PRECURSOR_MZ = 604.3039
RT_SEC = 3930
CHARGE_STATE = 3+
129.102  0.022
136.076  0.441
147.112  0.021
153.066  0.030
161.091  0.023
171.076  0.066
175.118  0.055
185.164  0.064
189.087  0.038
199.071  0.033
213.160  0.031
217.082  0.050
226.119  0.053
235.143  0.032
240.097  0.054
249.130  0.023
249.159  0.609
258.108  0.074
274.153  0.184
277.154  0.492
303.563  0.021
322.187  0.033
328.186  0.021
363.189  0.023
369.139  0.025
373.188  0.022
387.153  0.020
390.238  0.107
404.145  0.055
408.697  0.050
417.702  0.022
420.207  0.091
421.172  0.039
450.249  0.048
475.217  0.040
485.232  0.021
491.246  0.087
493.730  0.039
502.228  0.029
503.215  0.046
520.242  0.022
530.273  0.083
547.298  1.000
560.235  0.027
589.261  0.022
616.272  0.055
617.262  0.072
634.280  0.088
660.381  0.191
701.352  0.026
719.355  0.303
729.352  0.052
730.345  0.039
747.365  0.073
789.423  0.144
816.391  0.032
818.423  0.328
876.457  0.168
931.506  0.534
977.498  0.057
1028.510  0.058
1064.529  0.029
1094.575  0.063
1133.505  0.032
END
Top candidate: QEYVGGISTSEIPQFR (50%); QEYVGGLSTSEIPQFR (50%)
Peak annotations (top candidate): 136.076: imm. Y | 161.091: int ST-CO | 171.076: int ST-H2O | 175.118: y1 | 189.087: int ST | 199.071: int SE-H2O | 217.082: int SE | 226.119: int PQ | 240.097: b2-H2O | 258.108: b2 | 274.153: y4++ | 322.187: y2 | 373.188: int PQF | 404.145: b3-NH3 | 421.172: b3 | 450.249: y3 | 502.228: b4-H2O | 503.215: b4-NH3 | 520.242: b4 | 530.273: y4-NH3 | 547.298: y4 | 560.235: b5-NH3 | 616.272: b6-H2O | 617.262: b6-NH3 | 634.280: b6 | 660.381: y5 | 729.352: b7-H2O | 730.345: b7-NH3 | 747.365: b7 | 789.423: y6 | 816.391: b8-H2O | 876.457: y7 | 977.498: y8 | 1064.529: y9 | 1133.505: b11-H2O

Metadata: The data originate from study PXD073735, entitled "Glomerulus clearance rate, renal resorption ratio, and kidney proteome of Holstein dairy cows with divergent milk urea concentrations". The sample originates from Bos taurus. Conditions of this sample: strain: German Holstein; material: kidney cortex and medulla; medium: total mixed ration, 15% crude protein. The proteins had been digested by trypsin. Acquired on Q Exactive HF.